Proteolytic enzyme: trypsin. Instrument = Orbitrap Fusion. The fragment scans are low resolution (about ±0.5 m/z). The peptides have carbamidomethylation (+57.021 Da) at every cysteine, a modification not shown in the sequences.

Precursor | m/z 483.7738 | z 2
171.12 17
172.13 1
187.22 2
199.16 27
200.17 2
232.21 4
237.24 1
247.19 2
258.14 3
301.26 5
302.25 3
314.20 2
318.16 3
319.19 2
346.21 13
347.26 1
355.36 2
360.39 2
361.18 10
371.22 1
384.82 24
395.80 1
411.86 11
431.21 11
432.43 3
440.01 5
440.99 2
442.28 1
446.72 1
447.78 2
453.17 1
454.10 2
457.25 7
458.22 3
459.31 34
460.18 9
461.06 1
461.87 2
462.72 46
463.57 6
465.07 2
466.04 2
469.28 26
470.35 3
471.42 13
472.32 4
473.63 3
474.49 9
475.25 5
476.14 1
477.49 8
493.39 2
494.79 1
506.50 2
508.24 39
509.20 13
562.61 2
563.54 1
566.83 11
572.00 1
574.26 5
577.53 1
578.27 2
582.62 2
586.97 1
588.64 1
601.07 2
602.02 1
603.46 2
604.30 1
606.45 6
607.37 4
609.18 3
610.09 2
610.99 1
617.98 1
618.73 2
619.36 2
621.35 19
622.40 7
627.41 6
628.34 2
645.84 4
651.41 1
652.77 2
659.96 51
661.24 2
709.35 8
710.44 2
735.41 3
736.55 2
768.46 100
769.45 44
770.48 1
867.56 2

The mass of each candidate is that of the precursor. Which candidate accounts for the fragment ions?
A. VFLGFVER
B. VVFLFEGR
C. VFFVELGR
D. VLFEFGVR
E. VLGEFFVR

Option B, VVFLFEGR. Counting the matched b and y ions gives 4 for A, 12 for B, 9 for C, 3 for D and 1 for E.

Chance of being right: 99%
Marked peaks: 232.21 = y2; 361.18 = y3; 508.24 = y4; 621.35 = y5; 768.46 = y6; 384.82 = y6++; 867.56 = y7; 199.16 = b2; 346.21 = b3; 459.31 = b4; 606.45 = b5; 735.41 = b6; 171.12 = a2; 318.16 = a3; 460.18 = b4 13C; 509.20 = y4 13C; 622.40 = y5 13C; 736.55 = b6 13C; 769.45 = y6 13C